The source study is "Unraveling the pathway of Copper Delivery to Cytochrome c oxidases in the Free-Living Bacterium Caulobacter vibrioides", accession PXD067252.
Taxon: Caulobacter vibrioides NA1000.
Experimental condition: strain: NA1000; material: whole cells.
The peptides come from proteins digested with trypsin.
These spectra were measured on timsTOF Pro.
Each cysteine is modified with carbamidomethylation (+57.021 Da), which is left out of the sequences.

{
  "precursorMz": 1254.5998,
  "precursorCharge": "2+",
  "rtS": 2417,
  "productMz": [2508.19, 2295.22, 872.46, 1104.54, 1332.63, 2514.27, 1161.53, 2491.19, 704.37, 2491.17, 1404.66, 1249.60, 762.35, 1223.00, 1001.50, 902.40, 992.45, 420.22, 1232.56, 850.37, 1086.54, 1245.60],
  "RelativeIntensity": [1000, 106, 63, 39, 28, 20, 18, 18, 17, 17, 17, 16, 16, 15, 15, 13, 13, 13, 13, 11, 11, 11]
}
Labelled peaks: 420.22 is y3+ | 704.37 is y6+ | 872.46 is y8+ | 1001.50 is y9+ | 1161.53 is y10+ | 1232.56 is y11+ | 1404.66 is y13+ | 762.35 is b8+ | 1104.54 is b12+ | 902.40 is b10-H2O+ | 1086.54 is b12-H2O+ | 1245.60 is prec-H2O++ | 2508.19 is prec+
Match: GGVASQDFSAAIATACEPAANVWSK
ID confidence: 90%
Formula: C108H166N30O37S
Monoisotopic mass: 2507.1751 Da
Mass error: +4.0 ppm
Matched intensity: 84%
Cleavages seen: 8 of 24
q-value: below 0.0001
Protein: Chromosomal replication initiator protein DnaA (dnaA, B8GWW5)
Organism: Caulobacter vibrioides
Precursor neutral mass: 2507.185 Da